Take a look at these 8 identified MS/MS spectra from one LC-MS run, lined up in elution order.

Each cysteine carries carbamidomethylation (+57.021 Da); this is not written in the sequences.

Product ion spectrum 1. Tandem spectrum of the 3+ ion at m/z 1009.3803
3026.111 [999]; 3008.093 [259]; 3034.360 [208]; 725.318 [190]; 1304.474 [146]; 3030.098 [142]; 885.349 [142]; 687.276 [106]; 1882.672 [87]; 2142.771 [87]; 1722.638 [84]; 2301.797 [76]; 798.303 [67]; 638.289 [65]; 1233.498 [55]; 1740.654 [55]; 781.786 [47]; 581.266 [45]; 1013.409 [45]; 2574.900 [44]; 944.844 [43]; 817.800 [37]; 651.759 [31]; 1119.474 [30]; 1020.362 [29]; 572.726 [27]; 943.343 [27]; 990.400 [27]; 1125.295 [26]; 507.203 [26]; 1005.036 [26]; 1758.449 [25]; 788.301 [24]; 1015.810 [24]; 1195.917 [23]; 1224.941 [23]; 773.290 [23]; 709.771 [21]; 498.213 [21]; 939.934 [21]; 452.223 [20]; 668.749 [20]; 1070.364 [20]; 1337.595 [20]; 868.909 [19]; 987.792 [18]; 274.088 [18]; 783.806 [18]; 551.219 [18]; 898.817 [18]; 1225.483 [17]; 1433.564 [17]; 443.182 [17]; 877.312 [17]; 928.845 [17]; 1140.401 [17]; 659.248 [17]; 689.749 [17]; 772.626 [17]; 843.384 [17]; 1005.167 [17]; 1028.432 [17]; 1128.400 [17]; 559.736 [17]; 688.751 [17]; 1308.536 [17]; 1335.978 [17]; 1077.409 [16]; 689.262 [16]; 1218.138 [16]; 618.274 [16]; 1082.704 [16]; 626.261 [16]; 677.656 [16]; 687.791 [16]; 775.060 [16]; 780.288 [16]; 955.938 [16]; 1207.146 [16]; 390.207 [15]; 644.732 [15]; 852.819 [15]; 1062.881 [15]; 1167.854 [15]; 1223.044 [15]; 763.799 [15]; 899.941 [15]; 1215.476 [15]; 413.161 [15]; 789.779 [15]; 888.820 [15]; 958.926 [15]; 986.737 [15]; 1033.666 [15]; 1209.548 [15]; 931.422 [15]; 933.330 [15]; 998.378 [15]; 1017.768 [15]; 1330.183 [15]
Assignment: RW(+15.99)ENCDIQDCAEECMQCSGENYR
Confidence in the match: 0.99
Monoisotopic mass: 3025.1154 Da
Assigned peaks: y_3 (452.22) | y_4 (581.27) | y_5 (638.29) | y_6 (725.32) | y_7 (885.35) | y_7^2 (443.18) | y_8 (1013.41) | y_8^2 (507.20) | y_9^2 (572.73) | y_10 (1304.47) | y_12^2 (781.79) | b_6 (877.31) | b_7 (990.40) | b_8^2 (559.74) | b_9 (1233.50) | b_13 (1722.64) | b_14 (1882.67) | b_17 (2301.80) | b_20 (2574.90) | b_8-NH3^2 (551.22) | b_9-H2O (1215.48) | b_10-NH3^2 (688.75) | b_12-H2O^2 (788.30) | b_13-H2O^2 (852.82) | b_14-NH3^2 (933.33) | b_16-NH3^2 (1062.88) | b_21-H2O^2 (1335.98) | precursor (3026.11)

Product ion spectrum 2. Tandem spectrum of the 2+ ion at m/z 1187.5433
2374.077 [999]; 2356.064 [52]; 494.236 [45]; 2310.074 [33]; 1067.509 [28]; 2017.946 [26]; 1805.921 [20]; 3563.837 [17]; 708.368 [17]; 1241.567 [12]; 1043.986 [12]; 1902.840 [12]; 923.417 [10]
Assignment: TDAAIGSM(+15.99)ELQSSGSSQTISMTR
Confidence in the match: 0.90
Monoisotopic mass: 2373.0788 Da; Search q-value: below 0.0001
Assigned peaks: y_4 (494.24) | y_6 (708.37) | y_10 (1067.51) | y_12 (1241.57) | y_17^2 (923.42) | y_18 (1902.84) | y_20^2 (1043.99) | precursor (2374.08)

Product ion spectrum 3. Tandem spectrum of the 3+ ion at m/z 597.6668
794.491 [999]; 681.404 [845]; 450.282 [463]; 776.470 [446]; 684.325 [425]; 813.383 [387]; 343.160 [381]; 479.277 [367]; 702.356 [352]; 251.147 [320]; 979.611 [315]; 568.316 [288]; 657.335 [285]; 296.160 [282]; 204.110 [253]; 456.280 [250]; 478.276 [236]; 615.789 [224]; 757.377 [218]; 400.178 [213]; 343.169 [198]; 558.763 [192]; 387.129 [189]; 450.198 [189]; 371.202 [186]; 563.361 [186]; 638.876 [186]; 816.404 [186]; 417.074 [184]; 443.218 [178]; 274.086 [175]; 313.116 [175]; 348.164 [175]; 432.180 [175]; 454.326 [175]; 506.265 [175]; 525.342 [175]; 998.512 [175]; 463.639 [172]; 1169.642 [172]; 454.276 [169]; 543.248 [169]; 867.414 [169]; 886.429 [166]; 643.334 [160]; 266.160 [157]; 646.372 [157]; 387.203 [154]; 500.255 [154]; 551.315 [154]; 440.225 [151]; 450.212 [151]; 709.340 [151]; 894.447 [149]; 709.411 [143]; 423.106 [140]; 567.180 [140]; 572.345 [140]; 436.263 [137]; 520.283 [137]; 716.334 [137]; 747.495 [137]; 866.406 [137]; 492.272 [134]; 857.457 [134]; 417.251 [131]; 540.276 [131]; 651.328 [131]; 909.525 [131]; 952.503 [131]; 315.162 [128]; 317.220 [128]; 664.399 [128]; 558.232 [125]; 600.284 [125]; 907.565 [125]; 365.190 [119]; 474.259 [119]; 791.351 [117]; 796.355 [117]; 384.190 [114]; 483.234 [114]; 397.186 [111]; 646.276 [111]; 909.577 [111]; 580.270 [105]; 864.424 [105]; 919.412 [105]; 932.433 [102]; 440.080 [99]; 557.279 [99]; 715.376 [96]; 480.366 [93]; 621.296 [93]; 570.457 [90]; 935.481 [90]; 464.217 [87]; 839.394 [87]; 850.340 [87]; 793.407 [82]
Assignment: KGESPWQALILNHLGK
Confidence in the match: 0.99
Monoisotopic mass: 1789.9839 Da; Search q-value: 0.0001
Assigned peaks: y_3 (317.22) | y_4 (454.28) | y_5 (568.32) | y_6 (681.40) | y_7 (794.49) | y_8 (907.57) | b_3 (315.16) | b_6^2 (343.17) | b_7 (813.38) | y_4-H2O (436.26) | b_4-H2O (384.19) | b_7-NH3 (796.36) | b_8-H2O (866.41) | b_8-NH3 (867.41) | internal LNH (365.19) | internal ILNH (478.28) | internal PWQA (483.23)

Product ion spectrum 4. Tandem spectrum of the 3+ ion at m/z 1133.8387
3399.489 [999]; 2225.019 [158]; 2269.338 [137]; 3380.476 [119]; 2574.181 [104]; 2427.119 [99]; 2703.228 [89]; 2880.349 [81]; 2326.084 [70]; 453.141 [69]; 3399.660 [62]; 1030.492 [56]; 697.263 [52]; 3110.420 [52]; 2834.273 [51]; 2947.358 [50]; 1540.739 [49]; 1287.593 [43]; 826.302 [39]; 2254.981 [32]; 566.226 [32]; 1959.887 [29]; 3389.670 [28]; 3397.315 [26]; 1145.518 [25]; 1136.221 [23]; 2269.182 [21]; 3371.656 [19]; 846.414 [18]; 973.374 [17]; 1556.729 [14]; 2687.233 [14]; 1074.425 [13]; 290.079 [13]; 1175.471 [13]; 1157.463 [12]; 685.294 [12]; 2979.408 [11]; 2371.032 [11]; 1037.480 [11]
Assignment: CEYLMEFTTPAVCQEPANIDPSPHDHVEL
Confidence in the match: 0.90
Monoisotopic mass: 3398.4894 Da; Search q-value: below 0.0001
Assigned peaks: y_7 (846.41) | y_9 (1030.49) | y_10 (1145.52) | y_14 (1540.74) | y_20 (2225.02) | y_21 (2326.08) | y_22 (2427.12) | y_23 (2574.18) | y_23^2 (1287.59) | y_24 (2703.23) | y_25 (2834.27) | y_26 (2947.36) | y_27 (3110.42) | y_27^3 (1037.48) | b_2 (290.08) | b_3 (453.14) | b_4 (566.23) | b_5 (697.26) | b_6 (826.30) | b_7 (973.37) | b_8 (1074.43) | b_9 (1175.47) | b_19 (2254.98) | b_9-H2O (1157.46) | precursor (3399.49) | internal PAVCQE (685.29)

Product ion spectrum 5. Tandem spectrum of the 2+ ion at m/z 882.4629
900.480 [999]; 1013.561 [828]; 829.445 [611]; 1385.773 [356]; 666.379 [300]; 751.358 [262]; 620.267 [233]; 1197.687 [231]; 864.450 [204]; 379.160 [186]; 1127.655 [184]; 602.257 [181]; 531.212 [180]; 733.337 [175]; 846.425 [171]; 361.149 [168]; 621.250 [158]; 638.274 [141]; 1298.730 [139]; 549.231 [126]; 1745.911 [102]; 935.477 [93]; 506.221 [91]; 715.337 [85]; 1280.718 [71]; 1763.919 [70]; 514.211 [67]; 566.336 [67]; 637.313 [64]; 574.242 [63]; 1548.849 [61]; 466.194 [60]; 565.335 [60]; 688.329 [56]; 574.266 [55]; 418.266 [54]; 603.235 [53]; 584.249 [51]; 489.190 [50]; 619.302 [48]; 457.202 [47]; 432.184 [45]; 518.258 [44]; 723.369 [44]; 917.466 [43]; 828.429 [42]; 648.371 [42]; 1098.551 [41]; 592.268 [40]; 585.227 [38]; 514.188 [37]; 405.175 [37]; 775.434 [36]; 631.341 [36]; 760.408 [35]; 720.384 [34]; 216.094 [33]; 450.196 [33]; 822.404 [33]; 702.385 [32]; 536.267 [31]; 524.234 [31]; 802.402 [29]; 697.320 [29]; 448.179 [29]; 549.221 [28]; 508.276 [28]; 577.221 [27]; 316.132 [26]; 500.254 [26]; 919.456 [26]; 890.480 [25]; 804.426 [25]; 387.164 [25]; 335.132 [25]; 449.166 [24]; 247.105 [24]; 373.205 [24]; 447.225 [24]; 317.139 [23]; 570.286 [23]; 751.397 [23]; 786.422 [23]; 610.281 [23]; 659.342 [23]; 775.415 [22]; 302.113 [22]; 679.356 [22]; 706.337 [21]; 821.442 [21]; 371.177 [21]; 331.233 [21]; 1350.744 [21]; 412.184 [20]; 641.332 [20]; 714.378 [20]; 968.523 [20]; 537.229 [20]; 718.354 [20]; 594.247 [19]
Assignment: NTYSTALLAYTFSLAK
Confidence in the match: 0.99
Monoisotopic mass: 1762.9142 Da; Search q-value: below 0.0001
Assigned peaks: y_3 (331.23) | y_4 (418.27) | y_5 (565.34) | y_6 (666.38) | y_7 (829.45) | y_8 (900.48) | y_9 (1013.56) | y_11 (1197.69) | y_12 (1298.73) | y_13 (1385.77) | y_14 (1548.85) | b_2 (216.09) | b_3 (379.16) | b_4 (466.19) | b_6 (638.27) | b_7 (751.36) | b_8 (864.45) | b_9 (935.48) | b_10 (1098.55) | y_6-H2O (648.37) | y_12-H2O (1280.72) | b_3-H2O (361.15) | b_4-H2O (448.18) | b_4-NH3 (449.17) | b_5-H2O (549.23) | b_6-H2O (620.27) | b_6-NH3 (621.25) | b_7-H2O (733.34) | b_8-H2O (846.43) | b_9-H2O (917.47) | a_6 (610.28) | a_7 (723.37) | precursor (1763.92) | internal STAL (373.21) | internal YTF (412.18)

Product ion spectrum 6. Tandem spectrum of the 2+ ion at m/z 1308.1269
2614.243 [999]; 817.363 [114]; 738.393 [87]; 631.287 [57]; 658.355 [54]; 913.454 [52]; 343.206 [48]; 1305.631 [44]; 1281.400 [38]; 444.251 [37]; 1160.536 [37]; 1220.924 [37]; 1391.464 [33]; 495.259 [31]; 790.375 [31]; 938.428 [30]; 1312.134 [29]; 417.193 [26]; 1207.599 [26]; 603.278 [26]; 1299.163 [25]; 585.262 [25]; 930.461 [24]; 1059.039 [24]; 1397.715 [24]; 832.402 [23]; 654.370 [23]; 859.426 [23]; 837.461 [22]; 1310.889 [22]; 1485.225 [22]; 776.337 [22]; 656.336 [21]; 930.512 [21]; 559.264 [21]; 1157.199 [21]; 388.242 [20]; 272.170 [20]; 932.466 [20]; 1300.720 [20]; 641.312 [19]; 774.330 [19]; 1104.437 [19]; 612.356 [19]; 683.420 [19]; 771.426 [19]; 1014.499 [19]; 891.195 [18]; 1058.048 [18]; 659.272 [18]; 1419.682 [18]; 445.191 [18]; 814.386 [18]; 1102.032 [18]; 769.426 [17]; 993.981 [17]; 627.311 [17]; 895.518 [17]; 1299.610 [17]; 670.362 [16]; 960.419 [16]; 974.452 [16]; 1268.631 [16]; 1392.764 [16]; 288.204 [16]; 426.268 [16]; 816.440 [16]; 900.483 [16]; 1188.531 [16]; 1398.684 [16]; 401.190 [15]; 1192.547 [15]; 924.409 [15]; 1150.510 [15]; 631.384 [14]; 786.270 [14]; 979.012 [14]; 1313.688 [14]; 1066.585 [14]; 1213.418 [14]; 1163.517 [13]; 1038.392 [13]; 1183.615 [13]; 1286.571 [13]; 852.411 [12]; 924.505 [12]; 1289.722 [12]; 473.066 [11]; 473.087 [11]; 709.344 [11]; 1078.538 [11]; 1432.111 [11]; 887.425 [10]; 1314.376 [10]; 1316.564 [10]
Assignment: VDSLTDWIEEPICYGVFFTAPR
Confidence in the match: 0.90
Monoisotopic mass: 2614.2414 Da; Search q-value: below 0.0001
Assigned peaks: y_2 (272.17) | y_3 (343.21) | y_4 (444.25) | y_6 (738.39) | y_7 (837.46) | b_6 (631.29) | b_7 (817.36) | b_8 (930.46) | b_10 (1188.53) | b_12 (1398.68) | y_20-NH3^2 (1192.55) | a_10 (1160.54) | precursor-NH3^2 (1299.61)

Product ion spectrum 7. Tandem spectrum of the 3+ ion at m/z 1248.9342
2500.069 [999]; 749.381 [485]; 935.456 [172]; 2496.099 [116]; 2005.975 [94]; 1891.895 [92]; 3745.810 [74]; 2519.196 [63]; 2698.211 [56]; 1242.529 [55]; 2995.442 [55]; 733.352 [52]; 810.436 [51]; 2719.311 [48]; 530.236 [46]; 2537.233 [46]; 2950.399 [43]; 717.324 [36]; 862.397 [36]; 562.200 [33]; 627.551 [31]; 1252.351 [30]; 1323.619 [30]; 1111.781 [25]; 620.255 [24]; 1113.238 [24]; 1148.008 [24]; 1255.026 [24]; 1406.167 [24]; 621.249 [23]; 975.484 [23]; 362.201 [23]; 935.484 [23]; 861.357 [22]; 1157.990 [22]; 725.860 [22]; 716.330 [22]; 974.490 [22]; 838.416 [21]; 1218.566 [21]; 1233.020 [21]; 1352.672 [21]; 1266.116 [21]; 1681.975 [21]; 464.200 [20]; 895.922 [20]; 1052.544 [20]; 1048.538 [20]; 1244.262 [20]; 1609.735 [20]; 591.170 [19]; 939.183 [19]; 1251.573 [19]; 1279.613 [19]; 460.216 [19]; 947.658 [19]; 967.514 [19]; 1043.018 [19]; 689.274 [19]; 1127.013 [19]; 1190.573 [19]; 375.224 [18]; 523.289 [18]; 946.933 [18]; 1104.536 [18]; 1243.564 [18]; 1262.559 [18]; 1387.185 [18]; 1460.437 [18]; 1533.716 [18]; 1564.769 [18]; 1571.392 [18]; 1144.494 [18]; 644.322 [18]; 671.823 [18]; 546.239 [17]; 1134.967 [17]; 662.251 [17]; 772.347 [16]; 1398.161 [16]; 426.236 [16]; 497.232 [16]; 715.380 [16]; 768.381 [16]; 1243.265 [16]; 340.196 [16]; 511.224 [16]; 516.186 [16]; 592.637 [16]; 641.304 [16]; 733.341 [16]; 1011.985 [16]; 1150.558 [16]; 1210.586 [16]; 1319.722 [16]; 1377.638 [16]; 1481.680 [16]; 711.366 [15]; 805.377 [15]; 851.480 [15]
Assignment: MSICQLGALQCLGQTFTLLQDSACIWPETQFK
Confidence in the match: 0.90
Monoisotopic mass: 3743.7820 Da; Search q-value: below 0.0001
Assigned peaks: y_4 (523.29) | y_6 (749.38) | y_7 (935.46) | y_8 (1048.54) | y_10 (1279.61) | y_12 (1481.68) | y_13 (1609.74) | y_13^2 (805.38) | b_5 (620.26) | b_6 (733.34) | b_9 (974.49) | b_11 (1262.56) | b_23 (2537.23) | y_9-H2O (1190.57) | y_23-NH3^2 (1377.64) | y_26-NH3 (2995.44) | b_7-H2O (772.35) | b_17-H2O (1891.90) | b_18-NH3 (2005.98) | b_23-H2O (2519.20) | precursor-NH3^3 (1243.27)

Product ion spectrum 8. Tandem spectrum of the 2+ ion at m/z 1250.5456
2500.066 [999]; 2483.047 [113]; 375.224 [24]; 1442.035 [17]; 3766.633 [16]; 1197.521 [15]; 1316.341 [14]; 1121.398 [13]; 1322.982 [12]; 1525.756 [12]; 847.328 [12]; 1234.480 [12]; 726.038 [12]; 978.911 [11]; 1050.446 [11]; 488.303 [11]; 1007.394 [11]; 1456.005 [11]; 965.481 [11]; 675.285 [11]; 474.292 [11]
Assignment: VSETENGDECLDWNSEFILDK
Confidence in the match: 0.90
Monoisotopic mass: 2499.0748 Da; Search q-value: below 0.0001
Assigned peaks: y_3 (375.22) | y_4 (488.30) | y_8 (965.48) | b_10 (1121.40) | b_11 (1234.48) | precursor (2500.07)

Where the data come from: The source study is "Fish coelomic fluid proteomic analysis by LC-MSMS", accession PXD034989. Digestion enzyme: trypsin. MS instrument: timsTOF Pro.